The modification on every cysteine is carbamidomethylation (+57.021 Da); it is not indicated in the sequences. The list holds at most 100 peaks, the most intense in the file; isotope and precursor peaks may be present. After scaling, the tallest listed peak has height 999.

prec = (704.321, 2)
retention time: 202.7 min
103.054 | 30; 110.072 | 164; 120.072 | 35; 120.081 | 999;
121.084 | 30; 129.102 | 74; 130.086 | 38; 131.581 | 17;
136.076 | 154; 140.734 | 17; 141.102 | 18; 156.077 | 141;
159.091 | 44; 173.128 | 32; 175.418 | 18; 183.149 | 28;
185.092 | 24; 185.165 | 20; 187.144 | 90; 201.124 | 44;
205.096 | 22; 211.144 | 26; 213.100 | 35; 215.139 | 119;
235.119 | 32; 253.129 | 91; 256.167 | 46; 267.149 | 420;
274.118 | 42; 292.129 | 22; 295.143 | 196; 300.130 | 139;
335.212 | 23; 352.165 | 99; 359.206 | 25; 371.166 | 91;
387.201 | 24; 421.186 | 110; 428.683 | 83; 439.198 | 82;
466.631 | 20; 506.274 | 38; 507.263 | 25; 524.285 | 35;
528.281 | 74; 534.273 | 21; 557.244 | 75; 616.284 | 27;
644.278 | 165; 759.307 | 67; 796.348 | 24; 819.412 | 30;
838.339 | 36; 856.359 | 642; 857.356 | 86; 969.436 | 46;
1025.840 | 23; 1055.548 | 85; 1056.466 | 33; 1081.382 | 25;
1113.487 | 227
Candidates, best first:
- FFGSLPDSWASGH (firm, 99%)
Mods: none
Elemental formula: C66H86N16O19
Theoretical neutral mass: 1406.6255 Da
Bonds covered: 11 of 12
Protein's organism: Homo sapiens
Observed mass: 1406.627 Da
Residues the ladder does not order: none
Marked peaks: {"156.08": "y1+", "213.10": "y2+", "300.13": "y3+", "371.17": "y4+", "557.24": "y5+", "644.28": "y6+", "759.31": "y7+", "856.36": "y8+", "428.68": "y8++", "969.44": "y9+", "1056.47": "y10+", "1113.49": "y11+", "295.14": "b2+", "352.17": "b3+", "439.20": "b4+", "838.34": "y8-H2O+", "421.19": "b4-H2O+", "534.27": "b5-H2O+", "267.15": "a2+", "173.13": "internal SL-CO", "183.15": "internal LP-CO", "201.12": "internal SL", "205.10": "internal FG", "211.14": "internal LP", "274.12": "internal SW", "292.13": "internal FGS", "110.07": "imm H", "120.08": "imm F", "159.09": "imm W", "121.08": "imm F iso1", "857.36": "y8+ iso1"}

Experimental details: The material is from Homo sapiens. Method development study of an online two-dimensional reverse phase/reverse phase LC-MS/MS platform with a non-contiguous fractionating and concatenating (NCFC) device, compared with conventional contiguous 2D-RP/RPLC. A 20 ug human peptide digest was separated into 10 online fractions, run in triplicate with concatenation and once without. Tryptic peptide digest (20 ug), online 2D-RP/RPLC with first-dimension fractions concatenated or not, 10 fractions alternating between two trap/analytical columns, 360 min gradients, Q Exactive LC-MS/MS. Conditions of this sample: fraction: 07. The fragmentation method was HCD.